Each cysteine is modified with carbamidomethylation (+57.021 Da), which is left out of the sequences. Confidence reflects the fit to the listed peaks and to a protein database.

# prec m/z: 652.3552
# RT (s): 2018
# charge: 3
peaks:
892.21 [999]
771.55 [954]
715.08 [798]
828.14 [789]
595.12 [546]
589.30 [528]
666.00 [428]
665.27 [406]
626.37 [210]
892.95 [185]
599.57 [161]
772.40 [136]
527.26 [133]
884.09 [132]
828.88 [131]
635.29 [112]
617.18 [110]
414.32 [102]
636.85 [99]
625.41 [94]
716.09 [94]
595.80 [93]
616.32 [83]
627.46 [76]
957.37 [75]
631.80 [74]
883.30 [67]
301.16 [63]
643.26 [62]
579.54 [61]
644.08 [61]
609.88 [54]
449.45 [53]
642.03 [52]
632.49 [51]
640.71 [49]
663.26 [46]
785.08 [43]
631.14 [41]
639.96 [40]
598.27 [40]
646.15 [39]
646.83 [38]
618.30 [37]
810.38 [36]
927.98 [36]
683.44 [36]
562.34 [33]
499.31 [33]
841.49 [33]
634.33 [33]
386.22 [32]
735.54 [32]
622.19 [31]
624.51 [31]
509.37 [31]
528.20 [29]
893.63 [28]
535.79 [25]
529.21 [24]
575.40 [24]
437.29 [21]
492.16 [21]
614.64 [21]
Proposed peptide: TAQILVGDFLGDKYSLSK [99%]
Modified residues: none
Calculated monoisotopic mass: 1954.0411 Da
Mass error: +1.3 ppm
Backbone bonds with an ion: 7 of 17
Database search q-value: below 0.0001
Ions assigned:
301.16 b3
414.32 b4
527.26 b5
528.20 b5 isotope
595.12 y16+++
616.32 b12++
626.37 b6
627.46 b6 isotope
636.85 y11++
665.27 y12++
683.44 b7
715.08 y13++
771.55 y14++
828.14 y15++
892.21 y16++

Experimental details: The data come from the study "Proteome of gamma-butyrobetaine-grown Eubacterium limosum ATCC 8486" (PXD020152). Sample organism: Eubacterium limosum. Sample conditions: strain: ATCC 8486; genome: CP019962.1; material: cells; treatment: gamma-butyrobetaine as growth substrate; dose: 50 mM; medium: defined anaerobic low salt medium. Protein digestion was performed with trypsin. MS used: Orbitrap Fusion. Low-resolution MS/MS; allow 0.5 m/z on fragment masses.